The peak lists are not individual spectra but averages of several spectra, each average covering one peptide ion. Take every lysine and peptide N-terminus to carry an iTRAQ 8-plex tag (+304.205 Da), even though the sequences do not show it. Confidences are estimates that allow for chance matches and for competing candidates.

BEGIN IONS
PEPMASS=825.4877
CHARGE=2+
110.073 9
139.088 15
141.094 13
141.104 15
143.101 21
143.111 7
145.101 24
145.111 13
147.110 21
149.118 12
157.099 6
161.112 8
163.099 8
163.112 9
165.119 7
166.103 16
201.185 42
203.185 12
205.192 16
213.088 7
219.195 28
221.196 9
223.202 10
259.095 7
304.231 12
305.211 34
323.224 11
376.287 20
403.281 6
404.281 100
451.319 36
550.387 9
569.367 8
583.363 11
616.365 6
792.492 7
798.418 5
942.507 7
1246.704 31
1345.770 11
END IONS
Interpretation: VPDLENQVK 99%
Molecular formula: C59[13C]14H124N18[15N]2O22
Protein match: Uncharacterized protein YgiM (ygiM, P0ADT8)
Taxon: Escherichia coli
What each peak is: 404.28 = b1; 451.32 = y1; 305.21 = cleaved tag; 1246.70 = y8; 376.29 = a1; 550.39 = y2; 792.49 = y4; 616.37 = b3

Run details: Sample species: Escherichia coli. Fragmentation technique: HCD.